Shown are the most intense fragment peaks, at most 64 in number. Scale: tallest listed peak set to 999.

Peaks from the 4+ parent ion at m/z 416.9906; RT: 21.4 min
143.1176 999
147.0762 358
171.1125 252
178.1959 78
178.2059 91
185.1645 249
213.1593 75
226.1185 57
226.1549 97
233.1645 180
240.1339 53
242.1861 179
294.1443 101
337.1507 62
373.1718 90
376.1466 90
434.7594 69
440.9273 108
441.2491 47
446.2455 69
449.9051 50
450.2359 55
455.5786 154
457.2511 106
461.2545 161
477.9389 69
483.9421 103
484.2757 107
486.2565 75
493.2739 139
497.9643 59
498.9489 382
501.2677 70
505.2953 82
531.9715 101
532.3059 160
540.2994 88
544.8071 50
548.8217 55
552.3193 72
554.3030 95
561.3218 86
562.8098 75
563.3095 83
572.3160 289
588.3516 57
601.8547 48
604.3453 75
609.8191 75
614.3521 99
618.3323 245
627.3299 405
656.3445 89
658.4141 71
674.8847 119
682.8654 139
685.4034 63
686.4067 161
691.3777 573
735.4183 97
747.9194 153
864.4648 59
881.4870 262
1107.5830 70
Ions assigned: 143.12 (a2) | 147.08 (y1) | 171.11 (b2) | 185.16 (VL-28 internal) | 213.16 (VL internal) | 226.15 (KP internal) | 242.19 (LK internal) | 294.14 (y2) | 373.17 (KED internal) | 441.25 (y7^2) | 461.25 (y11^3) | 486.26 (LKED internal) | 498.95 (y12^3) | 501.27 (KEDK internal) | 505.30 (y8^2) | 531.97 (y13^3) | 532.31 (y13^3 13C) | 548.82 (b10^2) | 562.81 (y9^2) | 563.31 (y9^2 13C) | 588.35 (PKSKF internal) | 627.33 (y10^2) | 656.34 (y5) | 682.87 (y11-17^2) | 686.41 (b12^2) | 691.38 (y11^2) | 735.42 (PKSKFF internal) | 747.92 (y12^2) | 864.46 (y7-17) | 881.49 (y7) | 1107.58 (y9-17)
Putative IDs:
1. AVLKEDKPKSKFFQ	confident
Chemical formula: C78H125N19O21
Precursor error: +2.1 ppm
Backbone bonds with an ion: 11 of 13
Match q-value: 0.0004
Source protein: Uncharacterized protein (LOC112275815, A9SVQ5)
Neutral mass: 1663.933 Da
Order not fixed by the main ion series: P8-K9, K11-F12

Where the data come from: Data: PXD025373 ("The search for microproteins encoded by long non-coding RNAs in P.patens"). The sample analysed here came from Physcomitrium patens. The peptides under study were measured in the absence of a protease digestion step. Instrument: Q Exactive HF; fragmentation: HCD.